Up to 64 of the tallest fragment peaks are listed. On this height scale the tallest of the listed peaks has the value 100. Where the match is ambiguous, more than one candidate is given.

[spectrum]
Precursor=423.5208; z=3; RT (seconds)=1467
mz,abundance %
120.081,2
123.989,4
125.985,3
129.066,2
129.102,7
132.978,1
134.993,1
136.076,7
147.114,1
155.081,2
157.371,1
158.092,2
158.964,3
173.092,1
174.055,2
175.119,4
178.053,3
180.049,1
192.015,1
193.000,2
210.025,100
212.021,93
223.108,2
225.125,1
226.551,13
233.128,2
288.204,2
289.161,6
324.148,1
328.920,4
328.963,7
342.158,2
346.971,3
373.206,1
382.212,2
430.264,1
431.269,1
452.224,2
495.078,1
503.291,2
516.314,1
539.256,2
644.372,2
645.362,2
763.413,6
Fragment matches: {"175.119": "y1", "289.161": "y3", "452.224": "y4", "539.256": "y5", "342.158": "b3", "158.092": "y1-NH3", "324.148": "b3-H2O", "120.081": "imm F", "136.076": "imm Y"}
Possible identities:
  GFHMAGESYGGR (confidence 0.90)
Formula: C54H77N17O17S; Intensity explained: 9%; Cleavages seen: 5 of 11

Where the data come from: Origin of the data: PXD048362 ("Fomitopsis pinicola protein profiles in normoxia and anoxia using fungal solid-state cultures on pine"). The origin of the sample is Fomitopsis pinicola. The digestion used trypsin. Acquired on Orbitrap Exploris 480.